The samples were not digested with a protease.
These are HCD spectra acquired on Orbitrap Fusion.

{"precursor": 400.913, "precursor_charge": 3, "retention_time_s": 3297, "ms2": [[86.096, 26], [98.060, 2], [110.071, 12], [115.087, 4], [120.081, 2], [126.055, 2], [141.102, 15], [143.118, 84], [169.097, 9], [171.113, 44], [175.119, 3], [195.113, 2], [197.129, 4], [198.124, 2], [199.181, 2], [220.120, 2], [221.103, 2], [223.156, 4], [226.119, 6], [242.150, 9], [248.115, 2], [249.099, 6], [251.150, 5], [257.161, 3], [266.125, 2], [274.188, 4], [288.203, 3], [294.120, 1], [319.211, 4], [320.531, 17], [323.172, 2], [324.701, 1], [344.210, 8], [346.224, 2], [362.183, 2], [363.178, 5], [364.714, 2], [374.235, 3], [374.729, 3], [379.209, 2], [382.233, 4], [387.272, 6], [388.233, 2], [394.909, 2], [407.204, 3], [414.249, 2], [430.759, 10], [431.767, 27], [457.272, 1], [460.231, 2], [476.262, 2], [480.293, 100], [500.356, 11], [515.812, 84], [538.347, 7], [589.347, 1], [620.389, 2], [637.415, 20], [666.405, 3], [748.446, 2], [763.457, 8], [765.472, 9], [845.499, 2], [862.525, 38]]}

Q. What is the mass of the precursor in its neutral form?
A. Applying (m/z − 1.00728) × 3 yields 1199.717 Da.

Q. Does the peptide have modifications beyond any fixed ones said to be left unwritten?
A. No, there is none to report.

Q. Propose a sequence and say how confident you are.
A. GLAPPQHLIRV [0.99]

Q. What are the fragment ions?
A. y2 (274.188), y3 (387.272), y4 (500.356), y5 (637.415), y5++ (319.211), y6 (765.472), y7 (862.525), y7++ (431.767), y8++ (480.293), y8+++ (320.531), y9++ (515.812), y9+++ (344.210), b2 (171.113), b3 (242.150), y2-NH3 (257.161), y5-NH3 (620.389), y6-NH3 (748.446), y6-NH3++ (374.729), y7-NH3 (845.499), a2 (143.118), parent-H2O+++ (394.909), internal AP-CO (141.102), internal AP (169.097), internal PP (195.113), internal PQ-CO (198.124), internal HL-CO (223.156), internal PQ (226.119), internal HL (251.150), internal QH (266.125), internal PPQ (323.172), internal PQH (363.178), internal QHL (379.209), internal PPQH (460.231), internal PQHL (476.262), internal PQHLI (589.347), imm. L/I (86.096), imm. H (110.071)